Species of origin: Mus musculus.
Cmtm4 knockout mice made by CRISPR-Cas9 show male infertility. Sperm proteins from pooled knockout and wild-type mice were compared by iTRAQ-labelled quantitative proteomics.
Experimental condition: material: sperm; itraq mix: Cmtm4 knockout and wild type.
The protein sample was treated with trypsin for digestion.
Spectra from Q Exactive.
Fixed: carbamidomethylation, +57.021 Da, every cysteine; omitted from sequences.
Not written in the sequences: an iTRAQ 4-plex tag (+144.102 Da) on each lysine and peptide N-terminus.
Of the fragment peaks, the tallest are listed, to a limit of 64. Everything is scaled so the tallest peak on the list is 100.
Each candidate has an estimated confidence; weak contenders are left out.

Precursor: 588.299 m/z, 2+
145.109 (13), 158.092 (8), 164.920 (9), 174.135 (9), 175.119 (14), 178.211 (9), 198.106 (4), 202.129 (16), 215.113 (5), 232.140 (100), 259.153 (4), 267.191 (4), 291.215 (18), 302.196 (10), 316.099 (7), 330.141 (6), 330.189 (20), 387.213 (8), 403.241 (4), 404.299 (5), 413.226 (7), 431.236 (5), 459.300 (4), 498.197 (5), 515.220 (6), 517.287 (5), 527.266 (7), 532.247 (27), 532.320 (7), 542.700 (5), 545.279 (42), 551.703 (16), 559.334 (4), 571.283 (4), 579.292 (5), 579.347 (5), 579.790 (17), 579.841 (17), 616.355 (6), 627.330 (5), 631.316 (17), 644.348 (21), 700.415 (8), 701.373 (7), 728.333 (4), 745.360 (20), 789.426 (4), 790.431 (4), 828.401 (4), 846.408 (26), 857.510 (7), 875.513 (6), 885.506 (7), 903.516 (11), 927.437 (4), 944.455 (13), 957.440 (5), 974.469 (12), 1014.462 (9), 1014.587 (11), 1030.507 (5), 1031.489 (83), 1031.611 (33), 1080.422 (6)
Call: GQTNVGQDGR (prob. 99%)
Mods: only the fixed ones
Share of listed intensity explained: 58%
Bonds covered: 8 of 9
Measured neutral mass: 1174.583 Da
Matched peaks: 145.109 [whole tag]; 158.092 [y1-NH3]; 174.135 [a1]; 175.119 [y1]; 202.129 [b1]; 215.113 [y2-NH3]; 232.140 [y2]; 302.196 [a2]; 330.141 [y3-NH3]; 330.189 [b2]; 403.241 [a3]; 413.226 [b3-H2O]; 431.236 [b3]; 515.220 [y5-NH3]; 517.287 [a4]; 527.266 [b4-H2O]; 532.247 [y5]; 545.279 [b4]; 579.292 [p-H2O^2]; 579.790 [p-NH3^2]; 616.355 [a5]; 631.316 [y6]; 644.348 [b5]; 701.373 [b6]; 728.333 [y7-NH3]; 745.360 [y7]; 828.401 [y8-H2O]; 846.408 [y8]; 927.437 [b8-NH3]; 944.455 [b8]; 957.440 [y9-NH3]; 974.469 [y9]